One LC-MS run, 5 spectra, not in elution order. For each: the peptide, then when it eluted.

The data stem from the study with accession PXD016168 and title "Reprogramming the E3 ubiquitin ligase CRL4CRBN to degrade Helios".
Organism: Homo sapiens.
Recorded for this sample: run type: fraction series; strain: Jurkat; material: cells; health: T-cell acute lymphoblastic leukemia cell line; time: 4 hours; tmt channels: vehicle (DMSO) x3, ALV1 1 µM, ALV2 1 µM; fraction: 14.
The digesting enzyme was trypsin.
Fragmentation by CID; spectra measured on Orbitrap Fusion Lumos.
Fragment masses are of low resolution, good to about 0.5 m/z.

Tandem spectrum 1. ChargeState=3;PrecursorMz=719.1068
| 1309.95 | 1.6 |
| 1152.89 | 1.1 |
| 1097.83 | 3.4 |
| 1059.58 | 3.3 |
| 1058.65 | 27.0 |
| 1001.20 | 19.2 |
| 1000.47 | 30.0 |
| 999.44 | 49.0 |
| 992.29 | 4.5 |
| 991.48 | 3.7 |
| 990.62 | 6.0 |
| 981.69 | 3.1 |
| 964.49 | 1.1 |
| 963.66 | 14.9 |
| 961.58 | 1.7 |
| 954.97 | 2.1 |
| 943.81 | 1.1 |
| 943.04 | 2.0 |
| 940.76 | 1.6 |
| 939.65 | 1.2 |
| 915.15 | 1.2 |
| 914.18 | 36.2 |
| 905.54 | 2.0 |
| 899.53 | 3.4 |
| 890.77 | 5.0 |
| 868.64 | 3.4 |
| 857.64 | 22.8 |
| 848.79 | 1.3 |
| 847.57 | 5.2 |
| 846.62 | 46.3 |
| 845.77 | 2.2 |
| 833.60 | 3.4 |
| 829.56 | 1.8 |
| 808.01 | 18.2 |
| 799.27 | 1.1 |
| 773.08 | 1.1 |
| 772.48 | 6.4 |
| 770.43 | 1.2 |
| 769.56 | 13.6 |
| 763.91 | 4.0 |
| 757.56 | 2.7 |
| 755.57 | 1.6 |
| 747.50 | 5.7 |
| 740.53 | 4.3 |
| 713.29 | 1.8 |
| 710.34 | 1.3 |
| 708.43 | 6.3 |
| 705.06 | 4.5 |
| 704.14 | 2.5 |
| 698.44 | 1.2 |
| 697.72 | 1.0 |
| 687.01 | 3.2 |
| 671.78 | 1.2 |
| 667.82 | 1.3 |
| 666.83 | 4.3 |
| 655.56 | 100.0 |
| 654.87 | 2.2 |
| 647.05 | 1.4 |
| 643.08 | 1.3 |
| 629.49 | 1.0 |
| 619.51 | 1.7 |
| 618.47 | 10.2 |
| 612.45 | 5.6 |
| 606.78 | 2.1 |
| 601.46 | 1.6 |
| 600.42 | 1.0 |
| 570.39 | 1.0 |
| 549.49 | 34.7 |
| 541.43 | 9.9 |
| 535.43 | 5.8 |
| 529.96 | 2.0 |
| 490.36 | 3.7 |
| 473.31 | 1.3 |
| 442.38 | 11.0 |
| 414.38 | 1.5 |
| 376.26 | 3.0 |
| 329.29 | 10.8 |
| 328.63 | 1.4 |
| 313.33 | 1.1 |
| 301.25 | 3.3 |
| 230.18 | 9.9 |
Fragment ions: {"376.26": "y1 +K[TMT6plex]", "490.36": "y2 +N", "618.47": "y3 +Q", "747.50": "y4 +E", "846.62": "y5 +V", "961.58": "y6 +D", "1058.65": "y7 +P", "708.43": "y8^2 +K[TMT6plex]", "772.48": "y9^2 +Q", "808.01": "y10^2 +A", "857.64": "y11^2 +V", "914.18": "y12^2 +I", "329.29": "b1 +[TMT6plex]-V", "442.38": "b2 +I", "541.43": "b3 +V", "612.45": "b4 +A", "740.53": "b5 +Q", "1097.83": "b6 +K[TMT6plex]", "549.49": "b6^2", "655.56": "b8^2 +PD", "705.06": "b9^2 +V", "769.56": "b10^2 +E", "833.60": "b11^2 +Q", "890.77": "b12^2 +N", "301.25": "a1", "619.51": "y3+i", "847.57": "y5+i", "1059.58": "y7+i"}
Potential peptides:
- [TMT6plex]-VIVAQK[TMT6plex]PDVEQNK[TMT6plex], near certain
Recorded at 73.9 min

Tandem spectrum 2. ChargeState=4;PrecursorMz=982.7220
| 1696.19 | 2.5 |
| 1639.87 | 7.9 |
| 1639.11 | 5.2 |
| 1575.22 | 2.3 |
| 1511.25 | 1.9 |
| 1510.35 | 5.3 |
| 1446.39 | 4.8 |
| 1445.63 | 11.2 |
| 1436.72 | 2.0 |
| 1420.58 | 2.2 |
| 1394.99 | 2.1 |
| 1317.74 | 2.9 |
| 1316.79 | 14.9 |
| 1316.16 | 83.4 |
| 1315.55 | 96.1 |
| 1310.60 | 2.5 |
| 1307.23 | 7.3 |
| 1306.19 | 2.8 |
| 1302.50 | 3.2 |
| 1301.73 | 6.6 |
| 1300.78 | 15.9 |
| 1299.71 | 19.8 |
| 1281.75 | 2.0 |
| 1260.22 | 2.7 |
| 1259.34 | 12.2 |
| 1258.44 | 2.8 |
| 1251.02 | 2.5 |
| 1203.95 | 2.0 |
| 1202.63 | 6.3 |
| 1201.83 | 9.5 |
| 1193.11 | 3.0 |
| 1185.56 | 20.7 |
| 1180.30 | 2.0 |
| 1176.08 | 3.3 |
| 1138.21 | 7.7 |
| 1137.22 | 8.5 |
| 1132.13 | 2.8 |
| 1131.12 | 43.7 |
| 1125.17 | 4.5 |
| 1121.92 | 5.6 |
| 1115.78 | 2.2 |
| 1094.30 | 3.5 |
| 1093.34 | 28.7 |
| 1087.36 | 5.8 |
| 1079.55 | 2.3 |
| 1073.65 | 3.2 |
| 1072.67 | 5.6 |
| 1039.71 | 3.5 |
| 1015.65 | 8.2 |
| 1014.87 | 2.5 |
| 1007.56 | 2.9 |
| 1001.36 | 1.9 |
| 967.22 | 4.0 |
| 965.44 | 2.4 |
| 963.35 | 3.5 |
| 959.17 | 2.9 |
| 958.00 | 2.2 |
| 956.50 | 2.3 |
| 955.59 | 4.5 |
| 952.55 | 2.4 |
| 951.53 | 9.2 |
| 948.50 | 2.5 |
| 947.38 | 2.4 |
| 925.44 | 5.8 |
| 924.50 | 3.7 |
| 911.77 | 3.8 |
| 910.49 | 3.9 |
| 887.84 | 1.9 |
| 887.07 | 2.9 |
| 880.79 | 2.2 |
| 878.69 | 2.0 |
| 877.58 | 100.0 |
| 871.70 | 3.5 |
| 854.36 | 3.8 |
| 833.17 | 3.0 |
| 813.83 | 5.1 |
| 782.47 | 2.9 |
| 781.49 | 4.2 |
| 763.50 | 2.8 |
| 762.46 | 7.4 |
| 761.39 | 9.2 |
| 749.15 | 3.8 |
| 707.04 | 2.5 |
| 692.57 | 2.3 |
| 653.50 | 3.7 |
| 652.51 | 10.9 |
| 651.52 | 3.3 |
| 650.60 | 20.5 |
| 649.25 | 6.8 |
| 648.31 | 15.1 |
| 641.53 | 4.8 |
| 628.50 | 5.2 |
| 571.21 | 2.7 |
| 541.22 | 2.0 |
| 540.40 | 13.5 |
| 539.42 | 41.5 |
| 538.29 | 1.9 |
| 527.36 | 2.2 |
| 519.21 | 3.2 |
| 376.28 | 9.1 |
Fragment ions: {"376.28": "y1 +K[TMT6plex]", "539.42": "y2 +Y", "652.51": "y3 +I", "781.49": "y4 +E", "910.49": "y5 +E", "1039.71": "y6 +E", "1299.71": "y8 +PY", "650.60": "y8^2", "1072.67": "b13^2", "1137.22": "b14^2 +E", "1201.83": "b15^2 +E", "1315.55": "b17^2 +NL", "1445.63": "b19^2 +PY", "1185.56": "y7-17", "1281.75": "y8-18", "540.40": "y2+i", "653.50": "y3+i", "1300.78": "y8+i"}
Potential peptides:
- [TMT6plex]-MEEYK[TMT6plex]DELEM[Oxidation]QQDEENLPYEEEIYK[TMT6plex], very likely
Recorded at 165.3 min

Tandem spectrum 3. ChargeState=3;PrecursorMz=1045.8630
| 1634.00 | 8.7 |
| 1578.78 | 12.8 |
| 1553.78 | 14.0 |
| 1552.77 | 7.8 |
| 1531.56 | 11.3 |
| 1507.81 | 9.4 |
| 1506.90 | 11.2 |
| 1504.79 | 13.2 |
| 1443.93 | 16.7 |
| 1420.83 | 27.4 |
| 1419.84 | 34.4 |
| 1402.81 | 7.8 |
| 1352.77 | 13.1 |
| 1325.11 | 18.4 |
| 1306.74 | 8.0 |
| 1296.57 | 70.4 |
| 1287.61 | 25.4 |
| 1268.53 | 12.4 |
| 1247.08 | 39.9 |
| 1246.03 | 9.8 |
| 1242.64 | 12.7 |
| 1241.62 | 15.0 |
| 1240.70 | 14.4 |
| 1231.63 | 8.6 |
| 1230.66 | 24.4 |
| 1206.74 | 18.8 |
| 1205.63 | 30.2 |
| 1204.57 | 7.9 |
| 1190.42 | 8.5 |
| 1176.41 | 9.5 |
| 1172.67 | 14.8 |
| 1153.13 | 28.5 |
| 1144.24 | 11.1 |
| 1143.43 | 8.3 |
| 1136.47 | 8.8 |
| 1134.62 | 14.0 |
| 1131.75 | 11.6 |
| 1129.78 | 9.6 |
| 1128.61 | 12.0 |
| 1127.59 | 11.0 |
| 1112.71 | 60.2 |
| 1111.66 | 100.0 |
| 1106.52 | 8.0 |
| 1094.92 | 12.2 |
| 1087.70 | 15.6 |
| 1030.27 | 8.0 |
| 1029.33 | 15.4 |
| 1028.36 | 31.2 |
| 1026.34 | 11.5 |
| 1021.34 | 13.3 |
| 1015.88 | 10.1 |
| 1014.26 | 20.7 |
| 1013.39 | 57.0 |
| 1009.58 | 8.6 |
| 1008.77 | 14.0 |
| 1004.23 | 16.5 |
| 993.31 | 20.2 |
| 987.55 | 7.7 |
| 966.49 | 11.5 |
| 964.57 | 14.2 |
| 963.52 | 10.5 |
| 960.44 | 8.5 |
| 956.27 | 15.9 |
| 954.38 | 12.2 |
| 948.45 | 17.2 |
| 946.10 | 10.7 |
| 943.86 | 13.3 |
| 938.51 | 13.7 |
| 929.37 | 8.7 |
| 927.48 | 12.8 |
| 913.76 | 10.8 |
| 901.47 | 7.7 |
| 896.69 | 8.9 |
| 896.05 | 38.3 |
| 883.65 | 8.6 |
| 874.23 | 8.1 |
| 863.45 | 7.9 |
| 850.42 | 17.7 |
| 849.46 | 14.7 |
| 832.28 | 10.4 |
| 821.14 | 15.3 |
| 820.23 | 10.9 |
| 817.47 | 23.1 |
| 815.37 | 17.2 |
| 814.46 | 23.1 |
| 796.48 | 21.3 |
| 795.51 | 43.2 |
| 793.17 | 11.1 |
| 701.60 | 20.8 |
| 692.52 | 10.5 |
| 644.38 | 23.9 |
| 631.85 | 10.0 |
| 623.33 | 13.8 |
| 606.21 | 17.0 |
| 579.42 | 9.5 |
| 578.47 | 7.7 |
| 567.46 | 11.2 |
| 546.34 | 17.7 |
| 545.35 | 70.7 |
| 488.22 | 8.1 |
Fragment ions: {"488.22": "y4", "545.35": "y5 +G", "644.38": "y6 +V", "814.46": "y8 +GL", "927.48": "y9 +L", "1111.66": "y11 +PS", "579.42": "b3 +[TMT6plex]-SYV", "795.51": "b5 +SE", "1134.62": "b8 +PEL", "1205.63": "b9 +A", "1306.74": "b10 +T", "1419.84": "b11 +L", "1506.90": "b12 +S", "913.76": "b15^2 +GDM[Oxidation]", "1013.39": "b17^2 +AQ", "1190.42": "b21^2", "1247.08": "b22^2 +L", "1296.57": "b23^2 +V", "1402.81": "b11-17", "546.34": "y5+i", "1112.71": "y11+i", "1206.74": "b9+i", "1420.83": "b11+i", "1507.81": "b12+i"}
Potential peptides:
- [TMT6plex]-SYVSEPELATLSGDM[Oxidation]AQPSLGLVGPESR, near certain
Recorded at 178.4 min

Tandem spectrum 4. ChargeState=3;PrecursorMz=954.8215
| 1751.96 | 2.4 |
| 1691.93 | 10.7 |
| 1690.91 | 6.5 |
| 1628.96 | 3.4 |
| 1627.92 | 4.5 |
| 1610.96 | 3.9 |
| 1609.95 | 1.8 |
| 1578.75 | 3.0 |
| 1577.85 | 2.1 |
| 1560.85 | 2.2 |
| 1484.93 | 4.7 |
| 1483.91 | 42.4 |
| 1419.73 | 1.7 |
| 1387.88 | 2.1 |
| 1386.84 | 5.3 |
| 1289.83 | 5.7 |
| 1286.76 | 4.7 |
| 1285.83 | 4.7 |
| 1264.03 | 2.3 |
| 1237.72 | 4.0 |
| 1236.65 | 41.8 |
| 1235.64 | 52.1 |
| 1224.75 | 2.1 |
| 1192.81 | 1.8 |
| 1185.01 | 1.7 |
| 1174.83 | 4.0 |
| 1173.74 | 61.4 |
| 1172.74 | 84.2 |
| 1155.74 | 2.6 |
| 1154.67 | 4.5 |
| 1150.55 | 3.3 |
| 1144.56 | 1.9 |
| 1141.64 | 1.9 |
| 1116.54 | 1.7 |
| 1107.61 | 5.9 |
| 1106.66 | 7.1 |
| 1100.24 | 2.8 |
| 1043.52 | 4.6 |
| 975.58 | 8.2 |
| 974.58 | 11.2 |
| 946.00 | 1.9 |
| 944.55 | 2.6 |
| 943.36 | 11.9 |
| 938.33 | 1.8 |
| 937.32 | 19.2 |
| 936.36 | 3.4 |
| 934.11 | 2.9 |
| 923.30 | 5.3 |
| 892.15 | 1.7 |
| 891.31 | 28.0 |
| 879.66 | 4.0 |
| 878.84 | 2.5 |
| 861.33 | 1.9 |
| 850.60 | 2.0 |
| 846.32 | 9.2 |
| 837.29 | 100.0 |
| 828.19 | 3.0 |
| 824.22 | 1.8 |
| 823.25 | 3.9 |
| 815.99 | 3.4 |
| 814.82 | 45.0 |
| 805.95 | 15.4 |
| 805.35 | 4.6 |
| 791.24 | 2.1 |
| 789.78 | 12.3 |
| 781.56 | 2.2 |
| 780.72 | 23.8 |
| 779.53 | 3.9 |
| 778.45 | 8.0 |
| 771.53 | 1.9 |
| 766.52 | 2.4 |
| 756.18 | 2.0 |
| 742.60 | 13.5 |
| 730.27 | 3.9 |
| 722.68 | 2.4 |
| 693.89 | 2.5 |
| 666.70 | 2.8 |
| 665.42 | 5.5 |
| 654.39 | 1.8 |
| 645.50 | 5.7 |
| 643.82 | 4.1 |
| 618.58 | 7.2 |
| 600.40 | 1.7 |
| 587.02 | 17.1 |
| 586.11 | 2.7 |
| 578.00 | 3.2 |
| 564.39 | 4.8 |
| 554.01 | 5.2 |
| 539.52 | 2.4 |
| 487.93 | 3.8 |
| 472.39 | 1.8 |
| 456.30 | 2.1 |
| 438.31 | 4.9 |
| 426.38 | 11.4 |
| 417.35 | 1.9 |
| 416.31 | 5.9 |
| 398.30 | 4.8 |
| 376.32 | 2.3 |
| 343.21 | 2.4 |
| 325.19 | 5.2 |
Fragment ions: {"564.39": "y6", "665.42": "y7 +T", "778.45": "y8 +L", "974.58": "y10 +PV", "487.93": "y10^2", "1172.74": "y12 +PT", "587.02": "y12^2", "1285.83": "y13 +L", "1386.84": "y14 +T", "693.89": "y14^2", "722.68": "y15^2 +G", "1627.92": "y17 +PS", "814.82": "y17^2", "416.31": "b1 +[TMT6plex]-W", "600.40": "b3 +PS", "943.36": "b6 +SQQ", "1106.66": "b7 +Y", "1235.64": "b8 +E", "1419.73": "b10 +PS", "1577.85": "b12 +GT", "789.78": "b12^2", "1690.91": "b13 +L", "846.32": "b13^2", "1154.67": "y12-18", "780.72": "b12-18^2", "837.29": "b13-18^2", "417.35": "b1+i", "779.53": "y8+i", "944.55": "b6+i", "975.58": "y10+i", "1107.61": "b7+i", "1155.74": "y12-18+i", "1173.74": "y12+i", "1236.65": "b8+i", "1286.76": "y13+i", "1387.88": "y14+i", "1628.96": "y17+i"}
Potential peptides:
- [TMT6plex]-WPSSQQYEPSGTLPTPVLTSSAGSR, near certain
Recorded at 155.1 min

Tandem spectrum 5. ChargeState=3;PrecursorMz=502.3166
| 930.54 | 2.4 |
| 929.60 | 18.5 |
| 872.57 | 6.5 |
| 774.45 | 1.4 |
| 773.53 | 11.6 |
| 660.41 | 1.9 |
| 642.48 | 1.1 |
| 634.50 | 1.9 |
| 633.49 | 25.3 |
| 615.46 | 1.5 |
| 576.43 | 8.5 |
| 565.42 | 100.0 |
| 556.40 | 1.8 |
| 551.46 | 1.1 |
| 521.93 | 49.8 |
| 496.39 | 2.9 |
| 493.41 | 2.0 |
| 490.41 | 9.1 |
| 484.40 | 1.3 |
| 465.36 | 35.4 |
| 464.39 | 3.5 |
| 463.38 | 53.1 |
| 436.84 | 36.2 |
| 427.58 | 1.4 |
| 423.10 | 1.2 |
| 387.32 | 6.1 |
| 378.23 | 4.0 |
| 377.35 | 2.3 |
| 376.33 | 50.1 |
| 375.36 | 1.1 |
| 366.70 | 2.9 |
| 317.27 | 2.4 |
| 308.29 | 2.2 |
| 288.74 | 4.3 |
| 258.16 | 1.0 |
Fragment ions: {"376.33": "y1 +K[TMT6plex]", "463.38": "y2 +S", "576.43": "y3 +I", "288.74": "y3^2", "633.49": "y4 +G", "366.70": "y5^2 +V", "317.27": "b1 +[TMT6plex]-S", "660.41": "b4 +EIT", "773.53": "b5 +L", "387.32": "b5^2", "872.57": "b6 +V", "436.84": "b6^2", "929.60": "b7 +G", "465.36": "b7^2", "521.93": "b8^2 +I", "565.42": "b9^2 +S", "378.23": "b5-18^2", "496.39": "precursor-18^3", "377.35": "y1+i", "464.39": "y2+i", "634.50": "y4+i", "774.45": "b5+i", "930.54": "b7+i"}
Potential peptides:
- [TMT6plex]-SEITLVGISK[TMT6plex], near certain
Recorded at 127.1 min